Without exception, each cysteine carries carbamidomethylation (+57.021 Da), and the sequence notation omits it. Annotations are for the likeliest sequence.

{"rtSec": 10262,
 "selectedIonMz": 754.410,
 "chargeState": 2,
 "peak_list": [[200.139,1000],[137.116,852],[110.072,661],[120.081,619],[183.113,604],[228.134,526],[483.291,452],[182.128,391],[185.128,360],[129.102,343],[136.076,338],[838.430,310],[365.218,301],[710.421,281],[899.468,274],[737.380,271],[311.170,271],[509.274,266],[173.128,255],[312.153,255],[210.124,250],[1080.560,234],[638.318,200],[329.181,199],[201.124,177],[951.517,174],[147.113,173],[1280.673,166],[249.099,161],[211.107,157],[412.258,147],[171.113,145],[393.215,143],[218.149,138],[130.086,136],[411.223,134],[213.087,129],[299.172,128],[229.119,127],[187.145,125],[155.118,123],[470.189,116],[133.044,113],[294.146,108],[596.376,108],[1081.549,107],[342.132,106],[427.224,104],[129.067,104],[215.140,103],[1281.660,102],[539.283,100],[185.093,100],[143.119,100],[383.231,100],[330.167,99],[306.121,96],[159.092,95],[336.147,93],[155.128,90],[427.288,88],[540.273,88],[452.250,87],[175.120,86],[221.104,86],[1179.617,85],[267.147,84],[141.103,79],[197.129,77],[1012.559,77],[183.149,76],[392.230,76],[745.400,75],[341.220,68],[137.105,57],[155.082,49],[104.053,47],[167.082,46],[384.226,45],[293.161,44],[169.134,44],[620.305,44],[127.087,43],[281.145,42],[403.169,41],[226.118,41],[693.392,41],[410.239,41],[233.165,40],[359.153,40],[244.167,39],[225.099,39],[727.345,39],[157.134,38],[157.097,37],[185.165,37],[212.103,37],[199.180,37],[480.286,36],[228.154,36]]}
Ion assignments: 200.139 is a2 | 120.081 is imm F | 228.134 is b2 | 129.102 is y1-H2O | 838.430 is y8 | 365.218 is y3 | 737.380 is y7 | 311.170 is b3-H2O | 509.274 is y5 | 312.153 is b3-NH3 | 210.124 is b2-H2O | 1080.560 is y10 | 638.318 is y6 | 329.181 is b3 | 201.124 is y2-NH3 | 951.517 is y9 | 147.113 is y1 | 1280.673 is y12 | 211.107 is b2-NH3 | 218.149 is y2 | 130.086 is y1-NH3 | 411.223 is b4-NH3 | 229.119 is VE internal | 187.145 is LT-CO internal | 215.140 is LT internal | 539.283 is b5-H2O | 330.167 is TVE internal | 540.273 is b5-NH3 | 452.250 is y4 | 1179.617 is y11 | 197.129 is LT-H2O internal | 745.400 is prec-H2O++ | 620.305 is y6-H2O | 410.239 is b4-H2O
Candidate: QVTVELTVEGSFAK 90%
Modifications: none
Elemental formula: C67H110N16O23
Calculated mass: 1506.7930 Da
Bonds covered: 12 of 13
Protein: Myosin light chain kinase, smooth muscle (MYLK, Q15746)
Position in protein: 116-129
Protein's organism: Homo sapiens

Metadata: Taxonomy: Homo sapiens. Sample conditions: material: eutopic endometrial stromal cells; method: SILAC spike-in standard, Q Exactive LC-MS/MS. The enzyme used for digestion was trypsin. Frag. method: HCD.